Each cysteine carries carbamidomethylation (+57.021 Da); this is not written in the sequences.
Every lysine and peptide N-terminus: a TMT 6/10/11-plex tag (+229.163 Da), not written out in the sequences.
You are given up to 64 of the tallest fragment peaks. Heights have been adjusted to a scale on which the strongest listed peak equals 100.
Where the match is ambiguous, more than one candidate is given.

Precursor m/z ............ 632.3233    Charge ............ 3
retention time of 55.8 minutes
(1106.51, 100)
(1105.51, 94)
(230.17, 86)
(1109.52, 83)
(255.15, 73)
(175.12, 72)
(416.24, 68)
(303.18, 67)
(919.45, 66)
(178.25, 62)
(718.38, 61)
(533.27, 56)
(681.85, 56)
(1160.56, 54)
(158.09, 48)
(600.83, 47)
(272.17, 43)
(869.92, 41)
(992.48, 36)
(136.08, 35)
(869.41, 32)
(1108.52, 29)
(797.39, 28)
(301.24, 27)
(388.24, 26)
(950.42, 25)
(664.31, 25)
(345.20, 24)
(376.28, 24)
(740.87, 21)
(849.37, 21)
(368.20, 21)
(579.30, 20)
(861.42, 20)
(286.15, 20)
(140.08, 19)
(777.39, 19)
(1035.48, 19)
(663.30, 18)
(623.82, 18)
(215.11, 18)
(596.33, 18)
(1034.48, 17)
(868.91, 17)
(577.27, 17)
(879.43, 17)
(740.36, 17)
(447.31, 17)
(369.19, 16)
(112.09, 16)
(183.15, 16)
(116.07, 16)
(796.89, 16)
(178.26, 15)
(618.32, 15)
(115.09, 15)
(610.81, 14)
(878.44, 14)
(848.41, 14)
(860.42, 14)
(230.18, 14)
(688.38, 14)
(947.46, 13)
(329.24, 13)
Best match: GEYRPLTSNDTEAGR - 99%
Molecular formula: C76[13C]4H128N23[15N]O29; Calculated monoisotopic mass: 1893.9384 Da; Share of listed intensity explained: 41%; Bond coverage: 8 of 14; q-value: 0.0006; Organism: Desulfitobacterium hafniense; Specificity: one end was not made by the enzyme
Marked peaks: cleaved tag = 230.17 | y1+ = 175.12 | b2+ = 416.24 | y3+ = 303.18 | b4-NH3+ = 718.38 | y5+ = 533.27 | b10++ = 681.85 | y11+ = 1160.56 | y1-NH3+ = 158.09 | imm(Y) = 136.08 | b12++ 13C = 797.39 | a2+ = 388.24 | y9+ = 950.42 | y13++ 13C = 740.87 | y8+ = 849.37 | b4++ = 368.20 | b3+ = 579.30 | y3-NH3+ = 286.15 | y2-NH3+ = 215.11 | y13++ = 740.36 | imm(R-NH3) = 112.09 | b12++ = 796.89

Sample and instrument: Source species: Desulfitobacterium hafniense DCB-2. Sample conditions: strain: DCB-2; material: cells; extract: OFF-Gel peptide fraction; fraction: 02. Peptides were generated by digestion with trypsin. Peptides were fragmented with HCD and the spectra were recorded on Orbitrap Fusion Lumos.